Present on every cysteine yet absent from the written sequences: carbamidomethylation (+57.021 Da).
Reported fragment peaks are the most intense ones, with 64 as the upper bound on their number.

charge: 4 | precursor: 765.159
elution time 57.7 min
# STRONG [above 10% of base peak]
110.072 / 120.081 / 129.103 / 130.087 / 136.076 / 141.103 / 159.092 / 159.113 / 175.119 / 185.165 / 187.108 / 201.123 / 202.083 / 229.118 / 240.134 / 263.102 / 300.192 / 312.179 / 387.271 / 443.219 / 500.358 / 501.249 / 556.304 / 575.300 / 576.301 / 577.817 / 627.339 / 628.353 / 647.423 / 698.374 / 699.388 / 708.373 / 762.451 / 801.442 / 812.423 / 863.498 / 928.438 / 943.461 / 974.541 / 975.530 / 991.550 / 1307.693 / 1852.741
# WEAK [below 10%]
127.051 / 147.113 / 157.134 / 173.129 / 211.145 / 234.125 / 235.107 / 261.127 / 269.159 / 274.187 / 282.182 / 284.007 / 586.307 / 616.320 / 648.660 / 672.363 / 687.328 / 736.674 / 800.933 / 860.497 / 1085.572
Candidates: {"SVIAPLADQNISVFM[+15.9949]LSTYQTDFILVR": 0.90}
Modified residues: oxidation on M15
Chemical formula: C139H221N33O42S
Calculated mass: 3056.5893 Da
Bonds covered: 11 of 26
Species: Homo sapiens
Order taken from the database: S1-V2, A4-T18
Fragment matches: 120.081 = imm(F) | 136.076 = imm(Y) | 175.119 = y1 | 159.113 = a2 | 863.498 = y7 | 647.423 = y5 | 187.108 = b2 | 387.271 = y3 | 762.451 = y6 | 300.192 = b3 | 201.123 = int. IS | 500.358 = y4 | 991.550 = y8 | 263.102 = int. DF | 577.817 = y9^2 | 261.127 = int. M[+15.9949]L | 274.187 = y2 | 173.129 = int. IS-CO | 211.145 = int. PL | 282.182 = b3-H2O | 235.107 = int. DF-CO

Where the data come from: Material from Homo sapiens was analysed. Peptides were produced with trypsin as the protease. Note that fragmentation was by HCD.